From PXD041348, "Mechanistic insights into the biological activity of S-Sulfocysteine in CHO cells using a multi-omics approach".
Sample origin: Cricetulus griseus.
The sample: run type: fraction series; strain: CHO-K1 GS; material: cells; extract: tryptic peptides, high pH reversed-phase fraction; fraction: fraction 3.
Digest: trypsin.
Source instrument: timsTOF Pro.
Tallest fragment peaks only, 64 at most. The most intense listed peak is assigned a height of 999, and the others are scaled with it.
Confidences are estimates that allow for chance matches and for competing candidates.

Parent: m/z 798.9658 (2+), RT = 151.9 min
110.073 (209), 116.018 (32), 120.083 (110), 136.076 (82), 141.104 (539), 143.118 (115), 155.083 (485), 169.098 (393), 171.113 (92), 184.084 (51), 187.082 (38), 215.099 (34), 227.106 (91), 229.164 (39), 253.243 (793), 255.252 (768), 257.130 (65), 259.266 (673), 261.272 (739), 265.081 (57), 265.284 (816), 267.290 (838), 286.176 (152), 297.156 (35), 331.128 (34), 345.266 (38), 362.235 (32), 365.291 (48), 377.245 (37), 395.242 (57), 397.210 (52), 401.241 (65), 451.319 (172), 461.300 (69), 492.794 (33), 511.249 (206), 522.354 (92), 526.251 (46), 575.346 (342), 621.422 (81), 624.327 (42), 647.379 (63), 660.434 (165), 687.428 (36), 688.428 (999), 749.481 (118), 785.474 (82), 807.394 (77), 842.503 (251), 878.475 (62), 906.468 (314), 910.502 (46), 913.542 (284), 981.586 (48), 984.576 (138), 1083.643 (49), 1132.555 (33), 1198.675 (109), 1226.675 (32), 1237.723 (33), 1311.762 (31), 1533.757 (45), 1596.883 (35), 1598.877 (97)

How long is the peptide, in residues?
Number of residues: 14.

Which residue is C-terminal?
It is valine (V).

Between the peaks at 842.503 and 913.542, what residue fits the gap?
With a residue mass of 71.037, alanine (A) matches the gap of 71.039.

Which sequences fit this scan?
[TMTpro]-GVNLPGAAVDLPAV 0.99

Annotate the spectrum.
171.113: y(2)-18; 286.176: y(3); 297.156: int(PGAA); 362.235: b(1); 397.210: int(DLPA); 461.300: b(2); 511.249: int(PGAAVD); 575.346: b(3); 660.434: a(4); 688.428: b(4); 785.474: b(5); 842.503: b(6); 913.542: b(7); 984.576: b(8); 1083.643: b(9); 1198.675: b(10); 1311.762: b(11)

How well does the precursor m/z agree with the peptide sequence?
Since the calculated m/z is 798.9677, the error works out to -2.3 ppm.